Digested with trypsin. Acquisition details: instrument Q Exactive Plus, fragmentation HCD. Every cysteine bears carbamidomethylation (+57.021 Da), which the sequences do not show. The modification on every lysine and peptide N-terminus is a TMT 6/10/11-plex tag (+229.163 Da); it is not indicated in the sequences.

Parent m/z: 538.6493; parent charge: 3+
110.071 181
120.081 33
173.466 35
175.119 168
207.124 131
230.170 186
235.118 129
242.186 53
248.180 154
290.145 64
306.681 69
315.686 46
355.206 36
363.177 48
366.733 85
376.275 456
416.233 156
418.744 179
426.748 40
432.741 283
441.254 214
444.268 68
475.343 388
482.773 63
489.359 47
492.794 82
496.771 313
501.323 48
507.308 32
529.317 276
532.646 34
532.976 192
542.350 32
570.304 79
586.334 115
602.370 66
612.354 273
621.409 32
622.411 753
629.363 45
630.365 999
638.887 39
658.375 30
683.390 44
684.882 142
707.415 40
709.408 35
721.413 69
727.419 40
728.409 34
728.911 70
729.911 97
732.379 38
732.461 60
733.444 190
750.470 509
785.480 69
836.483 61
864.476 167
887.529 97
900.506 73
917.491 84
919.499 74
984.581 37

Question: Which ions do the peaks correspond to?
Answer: 376.275 [y1]; 475.343 [y2]; 622.411 [y3]; 750.470 [y4]; 887.529 [y5]; 444.268 [y5++]; 984.581 [y6]; 492.794 [y6++]; 416.233 [b2]; 529.317 [b3]; 630.365 [b4]; 727.419 [b5]; 864.476 [b6]; 432.741 [b6++]; 496.771 [b7++]; 570.304 [b8++]; 732.461 [y4-H2O]; 733.444 [y4-NH3]; 612.354 [b4-H2O]; 709.408 [b5-H2O]; 501.323 [a3]; 602.370 [a4]; 836.483 [a6]; 532.646 [precursor-H2O+++]; 532.976 [precursor-NH3+++]; 207.124 [int. PH-CO]; 235.118 [int. PH]; 363.177 [int. PHQ]; 110.071 [immonium H]; 120.081 [immonium F]; 230.170 [intact tag]

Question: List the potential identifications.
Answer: GEITPHQFVK (99%)

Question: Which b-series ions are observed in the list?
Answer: b2, b3, b4, b5, b6, b7 and b8.